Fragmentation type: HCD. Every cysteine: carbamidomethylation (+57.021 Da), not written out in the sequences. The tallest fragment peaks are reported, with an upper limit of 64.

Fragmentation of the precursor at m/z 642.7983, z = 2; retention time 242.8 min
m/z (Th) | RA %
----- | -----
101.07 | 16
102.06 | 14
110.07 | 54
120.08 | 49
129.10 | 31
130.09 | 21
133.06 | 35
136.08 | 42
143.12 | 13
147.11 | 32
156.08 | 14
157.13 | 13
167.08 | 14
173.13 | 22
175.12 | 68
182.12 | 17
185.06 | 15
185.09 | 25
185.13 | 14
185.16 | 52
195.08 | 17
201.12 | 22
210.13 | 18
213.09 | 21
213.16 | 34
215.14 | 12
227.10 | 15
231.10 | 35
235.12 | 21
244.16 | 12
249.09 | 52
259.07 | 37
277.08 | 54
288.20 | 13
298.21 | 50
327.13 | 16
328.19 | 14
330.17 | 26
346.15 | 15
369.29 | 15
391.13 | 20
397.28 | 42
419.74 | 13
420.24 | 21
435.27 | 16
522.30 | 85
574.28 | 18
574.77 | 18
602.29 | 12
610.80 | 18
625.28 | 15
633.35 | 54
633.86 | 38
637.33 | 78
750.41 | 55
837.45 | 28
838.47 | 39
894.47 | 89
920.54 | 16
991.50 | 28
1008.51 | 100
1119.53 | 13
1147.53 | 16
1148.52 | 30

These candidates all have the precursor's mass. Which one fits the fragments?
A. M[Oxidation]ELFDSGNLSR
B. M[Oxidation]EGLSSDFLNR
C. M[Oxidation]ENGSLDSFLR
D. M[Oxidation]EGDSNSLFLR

C, i.e. M[Oxidation]ENGSLDSFLR.

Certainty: very strong, 99%
Peak identities: y1 (175.12), y2 (288.20), y3 (435.27), y4 (522.30), y5 (637.33), y6 (750.41), y7 (837.45), y8 (894.47), y9 (1008.51), b2 (277.08), b3 (391.13), b2-CH4SO (213.09), b2-H2O (259.07), b3-CH4SO (327.13), a2 (249.09), precursor-CH4SO++ (610.80), internal SL-CO (173.13), internal SL (201.12), E immonium (102.06), F immonium (120.08)